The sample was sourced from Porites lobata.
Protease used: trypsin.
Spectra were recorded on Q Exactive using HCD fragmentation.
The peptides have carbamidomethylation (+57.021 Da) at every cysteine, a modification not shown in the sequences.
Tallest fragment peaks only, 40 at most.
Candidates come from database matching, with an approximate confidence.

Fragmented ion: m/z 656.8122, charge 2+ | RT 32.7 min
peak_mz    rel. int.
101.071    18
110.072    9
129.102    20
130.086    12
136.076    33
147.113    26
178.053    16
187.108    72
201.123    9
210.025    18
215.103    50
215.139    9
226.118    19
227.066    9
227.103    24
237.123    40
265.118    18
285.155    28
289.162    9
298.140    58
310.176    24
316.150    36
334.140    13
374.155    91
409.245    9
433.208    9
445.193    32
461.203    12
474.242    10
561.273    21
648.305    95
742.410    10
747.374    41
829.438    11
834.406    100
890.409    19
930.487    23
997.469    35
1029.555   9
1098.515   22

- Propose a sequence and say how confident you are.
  {"DVTYSVSSNAGGR": 0.99}

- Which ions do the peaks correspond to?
  * 834.406 = y9
* 648.305 = y7
* 187.108 = a2
* 298.140 = b3-H2O
* 215.103 = b2
* 747.374 = y8
* 237.123 = int. TY-CO
* 316.150 = b3
* 997.469 = y10
* 136.076 = imm. Y
* 1098.515 = y11
* 561.273 = y6
* 265.118 = int. TY
* 461.203 = b4-H2O
* 474.242 = y5
* 201.123 = int. VT
* 289.162 = y3
Probable co-eluting peptide: VGQVTSGGPSPSLK (2+), giving y1 147.113, b3 285.155, y8 742.410, y9 829.438, y10 930.487, y11 1029.555